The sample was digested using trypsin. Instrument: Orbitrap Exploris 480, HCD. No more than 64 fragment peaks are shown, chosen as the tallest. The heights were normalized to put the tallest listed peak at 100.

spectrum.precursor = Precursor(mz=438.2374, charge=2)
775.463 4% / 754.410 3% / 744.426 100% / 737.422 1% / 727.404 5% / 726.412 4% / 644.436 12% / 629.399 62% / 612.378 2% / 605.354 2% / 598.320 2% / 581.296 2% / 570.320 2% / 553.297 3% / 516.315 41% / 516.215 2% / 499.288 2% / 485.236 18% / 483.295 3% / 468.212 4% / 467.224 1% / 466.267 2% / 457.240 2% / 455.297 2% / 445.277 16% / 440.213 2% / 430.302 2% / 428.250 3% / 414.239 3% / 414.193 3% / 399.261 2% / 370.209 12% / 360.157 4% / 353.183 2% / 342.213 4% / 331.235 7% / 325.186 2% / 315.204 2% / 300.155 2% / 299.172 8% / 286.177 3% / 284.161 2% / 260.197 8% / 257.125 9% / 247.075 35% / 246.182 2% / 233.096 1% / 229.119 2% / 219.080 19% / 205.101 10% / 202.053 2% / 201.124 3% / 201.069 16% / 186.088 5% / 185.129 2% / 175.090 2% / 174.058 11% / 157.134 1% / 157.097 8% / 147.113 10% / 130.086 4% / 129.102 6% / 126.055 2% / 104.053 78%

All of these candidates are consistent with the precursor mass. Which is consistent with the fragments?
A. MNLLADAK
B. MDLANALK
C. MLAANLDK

The answer is B. Matched fragment ions of the b and y series: 2 for A, 10 for B and 2 for C.

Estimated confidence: 99%
Marked peaks:
147.113	y1
260.197	y2
331.235	y3
445.277	y4
516.315	y5
629.399	y6
315.204	y6++
744.426	y7
247.075	b2
360.157	b3
129.102	y1-H2O
130.086	y1-NH3
428.250	y4-NH3
499.288	y5-NH3
612.378	y6-NH3
726.412	y7-H2O
727.404	y7-NH3
219.080	a2
157.134	int LA-CO
185.129	int LA
186.088	int AN
201.124	int DL-CO
229.119	int DL
257.125	int ANA
299.172	int LAN
300.155	int DLA
370.209	int LANA
104.053	imm. M